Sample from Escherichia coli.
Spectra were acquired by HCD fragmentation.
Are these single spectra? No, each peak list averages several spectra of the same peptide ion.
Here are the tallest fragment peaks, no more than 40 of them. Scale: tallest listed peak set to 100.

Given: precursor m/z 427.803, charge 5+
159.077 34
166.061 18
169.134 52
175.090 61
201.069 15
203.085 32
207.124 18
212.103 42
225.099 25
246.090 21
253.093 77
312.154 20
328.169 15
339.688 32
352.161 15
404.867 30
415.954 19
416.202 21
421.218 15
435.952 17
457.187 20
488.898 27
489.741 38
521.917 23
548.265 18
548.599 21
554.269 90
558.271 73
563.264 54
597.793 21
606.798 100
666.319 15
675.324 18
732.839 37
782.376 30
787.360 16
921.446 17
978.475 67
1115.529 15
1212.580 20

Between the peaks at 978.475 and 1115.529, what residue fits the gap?
Gap of 137.054 observed, consistent with residue mass 137.059 for histidine (H).

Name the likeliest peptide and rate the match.
GTAMNPVDHPHGGGEGRNFGK (99%)

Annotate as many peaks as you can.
{"159.077": "b2", "175.090": "int AM-CO", "203.085": "int AM", "212.103": "b3-H2O", "225.099": "int DH-CO", "246.090": "int MN", "253.093": "int DH", "312.154": "int PVD", "328.169": "int GRN", "339.688": "y6²⁺", "352.161": "int VDH", "404.867": "y12³⁺", "457.187": "b5-H2O", "488.898": "y14³⁺", "489.741": "y10²⁺", "521.917": "y15³⁺", "554.269": "y16³⁺", "558.271": "y11²⁺", "597.793": "y12-H2O²⁺", "606.798": "y12²⁺", "666.319": "y13-H2O²⁺", "675.324": "y13²⁺", "732.839": "y14²⁺", "782.376": "y15²⁺", "921.446": "y9", "978.475": "y10", "1115.529": "y11", "1212.580": "y12"}

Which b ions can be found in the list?
b2.

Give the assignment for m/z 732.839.
It is y14²⁺ at m/z 732.839: the last 14 residues (DHPHGGGEGRNFGK), charge 2+.

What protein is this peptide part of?
Large ribosomal subunit protein uL2 (rplB, P60422), residues 222 to 242.

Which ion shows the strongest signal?
The ion y12²⁺ accounts for m/z 606.798: the last 12 residues (PHGGGEGRNFGK), charge 2+.